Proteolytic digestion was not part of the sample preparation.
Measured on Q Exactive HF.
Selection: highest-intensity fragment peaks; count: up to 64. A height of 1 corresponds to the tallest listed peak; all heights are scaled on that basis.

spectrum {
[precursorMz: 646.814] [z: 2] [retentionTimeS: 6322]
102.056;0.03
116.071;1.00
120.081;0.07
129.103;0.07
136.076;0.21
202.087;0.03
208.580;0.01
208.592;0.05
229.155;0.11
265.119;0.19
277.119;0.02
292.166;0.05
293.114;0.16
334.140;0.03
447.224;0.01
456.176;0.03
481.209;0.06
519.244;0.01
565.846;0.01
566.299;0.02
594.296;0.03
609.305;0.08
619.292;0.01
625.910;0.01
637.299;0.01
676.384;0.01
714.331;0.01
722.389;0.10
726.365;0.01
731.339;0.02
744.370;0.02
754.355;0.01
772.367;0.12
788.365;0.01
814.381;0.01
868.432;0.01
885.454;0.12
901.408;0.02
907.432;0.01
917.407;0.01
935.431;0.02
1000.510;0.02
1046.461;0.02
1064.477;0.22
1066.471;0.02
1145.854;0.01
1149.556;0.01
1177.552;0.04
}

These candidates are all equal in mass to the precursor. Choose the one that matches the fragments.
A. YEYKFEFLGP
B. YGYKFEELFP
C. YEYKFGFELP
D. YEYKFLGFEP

YEYKFGFELP (C). Matched b and y ions by option: 6 for A, 4 for B, 10 for C and 6 for D.

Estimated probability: 99%
Fragment ions:
ion	m/z
y1	116.071
b8	1064.477
immonium Y	136.076
a2	265.119
b2	293.114
y2	229.155
immonium F	120.081
internal FGFE	481.209
internal YK	292.166
b9	1177.552
b3	456.176
immonium E	102.056
internal GFE	334.140
b7	935.431
b5	731.339
y8	1000.510
b8-H2O	1046.461
internal FE	277.119
a9	1149.556
internal GFEL	447.224
a7	907.432
b7-H2O	917.407
b6	788.365